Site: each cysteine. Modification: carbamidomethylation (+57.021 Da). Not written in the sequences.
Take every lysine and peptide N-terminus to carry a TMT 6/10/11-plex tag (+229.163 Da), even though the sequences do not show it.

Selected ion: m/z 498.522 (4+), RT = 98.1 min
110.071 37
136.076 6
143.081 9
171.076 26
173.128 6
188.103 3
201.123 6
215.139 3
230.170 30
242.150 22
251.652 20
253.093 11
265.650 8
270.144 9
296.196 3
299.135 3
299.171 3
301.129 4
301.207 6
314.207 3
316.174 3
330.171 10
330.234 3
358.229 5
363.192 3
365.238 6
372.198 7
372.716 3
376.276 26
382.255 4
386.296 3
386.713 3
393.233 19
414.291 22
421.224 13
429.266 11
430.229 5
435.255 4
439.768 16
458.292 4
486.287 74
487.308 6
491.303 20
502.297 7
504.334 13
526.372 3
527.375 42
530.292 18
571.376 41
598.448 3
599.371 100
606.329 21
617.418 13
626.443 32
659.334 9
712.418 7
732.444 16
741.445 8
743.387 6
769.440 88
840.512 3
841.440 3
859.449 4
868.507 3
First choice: YHEISIIYHN[Deamidated]DK
How sure: 0.99
Elemental formula: C86[13C]8H141N19[15N]2O26
Calculated mass: 1990.0566 Da
Explained intensity: 29%
Measured neutral mass: 1990.059 Da
Peak assignments: 110.071 imm(H), 136.076 imm(Y), 230.170 intact tag, 265.650 b2 2+, 296.196 internal ISI-H2O, 314.207 internal ISI, 330.171 b3 2+, 363.192 y4-H2O 2+, 365.238 a1, 372.198 y4 2+, 376.276 y1, 386.713 b4 2+, 393.233 b1, 421.224 b5-H2O 2+, 430.229 b5 2+, 491.303 y2, 502.297 a2, 530.292 b2, 606.329 y3, 659.334 b3, 743.387 y4, 841.440 b5-H2O, 859.449 b5

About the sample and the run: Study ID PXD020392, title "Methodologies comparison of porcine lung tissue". Organism(s): Sus scrofa domesticus. Sample details: material: lung tissue; tmt mix: control and hydrogen sulfide inhalation lung samples; fraction: fraction 4. The protease used was trypsin. MS/MS on Orbitrap Fusion Lumos, fragmentation by HCD.